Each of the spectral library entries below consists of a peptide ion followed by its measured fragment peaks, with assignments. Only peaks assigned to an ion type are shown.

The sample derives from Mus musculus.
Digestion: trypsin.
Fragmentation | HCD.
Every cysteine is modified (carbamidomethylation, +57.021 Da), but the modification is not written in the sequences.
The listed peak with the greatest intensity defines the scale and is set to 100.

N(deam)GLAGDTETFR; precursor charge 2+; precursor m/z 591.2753
120.081 24 immonium F
173.056 13 b(2)
175.118 23 y(1)
258.144 31 a(3)
286.139 100 b(3)
423.232 11 y(3)
653.322 32 y(5)
768.352 16 y(6)
825.372 83 y(7)
896.408 72 y(8)
Reliability: confident, 98%

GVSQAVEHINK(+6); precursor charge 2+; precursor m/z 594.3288
101.072 7 immonium Q
102.056 8 immonium E
110.072 18 immonium H
129.102 100 a(2)
135.123 27 y(1)-H2O
136.107 8 y(1)-NH3
153.133 12 y(1)
157.097 38 b(2)
216.098 42 int. SQ
226.119 7 b(3)-H2O
228.135 7 int. IN
244.129 10 b(3)
250.149 4 y(2)-NH3
251.150 7 int. HI
267.176 32 y(2)
287.135 15 int. SQA
366.178 10 int. VEH
380.192 3 int. EHI
380.259 12 y(3)
425.215 4 b(5)-H2O
437.214 13 int. AVEH
443.226 7 b(5)
463.761 10 y(8)-H2O^2
464.255 13 y(8)-NH3^2
479.262 4 int. VEHI
516.283 10 y(9)^2
517.319 21 y(4)
628.350 10 y(5)-H2O
646.361 28 y(5)
745.430 26 y(6)
816.467 49 y(7)
927.502 10 y(8)-NH3
1031.559 18 y(9)
Reliability: confident, 99%